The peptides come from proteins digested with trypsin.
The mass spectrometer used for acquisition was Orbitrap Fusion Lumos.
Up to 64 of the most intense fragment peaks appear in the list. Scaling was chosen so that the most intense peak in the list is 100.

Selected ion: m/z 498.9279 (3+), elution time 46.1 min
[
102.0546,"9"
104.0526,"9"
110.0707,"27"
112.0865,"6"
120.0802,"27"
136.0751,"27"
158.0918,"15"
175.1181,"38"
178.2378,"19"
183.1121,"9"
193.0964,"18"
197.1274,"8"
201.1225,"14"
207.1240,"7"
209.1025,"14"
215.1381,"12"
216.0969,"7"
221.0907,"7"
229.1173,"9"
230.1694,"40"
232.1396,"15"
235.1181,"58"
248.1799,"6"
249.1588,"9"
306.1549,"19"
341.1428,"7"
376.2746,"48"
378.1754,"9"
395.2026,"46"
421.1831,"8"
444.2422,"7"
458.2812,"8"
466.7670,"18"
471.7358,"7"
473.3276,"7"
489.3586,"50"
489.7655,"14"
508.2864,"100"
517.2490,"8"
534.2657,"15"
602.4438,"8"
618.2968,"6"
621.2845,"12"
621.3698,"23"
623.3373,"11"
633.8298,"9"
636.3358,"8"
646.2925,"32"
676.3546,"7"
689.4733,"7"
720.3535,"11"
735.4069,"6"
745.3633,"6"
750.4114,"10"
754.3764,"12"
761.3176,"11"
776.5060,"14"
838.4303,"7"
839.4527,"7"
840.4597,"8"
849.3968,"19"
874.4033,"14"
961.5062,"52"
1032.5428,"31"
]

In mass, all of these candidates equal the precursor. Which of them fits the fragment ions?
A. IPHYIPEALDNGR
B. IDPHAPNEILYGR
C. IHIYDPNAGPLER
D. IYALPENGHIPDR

B
b and y ions with a match: 2 for A, 13 for B, 1 for C and 1 for D.

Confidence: very strong, 99%
Interpreted peaks:
E immonium: 102.0546
H immonium: 110.0707
R-NH3 immonium: 112.0865
Y immonium: 136.0751
y(1)-NH3: 158.0918
y(1): 175.1181
int(YG-CO): 193.0964
a(2): 201.1225
int(PH-CO): 207.1240
int(HA): 209.1025
int(YG): 221.0907
b(2): 229.1173
y(2): 232.1396
int(PH): 235.1181
int(PHA): 306.1549
int(PNE): 341.1428
y(3)-NH3: 378.1754
y(3): 395.2026
int(DPHA): 421.1831
y(4): 508.2864
int(PHAPN): 517.2490
b(5): 534.2657
y(5): 621.3698
y(11)^2: 633.8298
int(PHAPNE): 646.2925
b(7): 745.3633
y(6): 750.4114
b(8): 874.4033
y(8): 961.5062
y(9): 1032.5428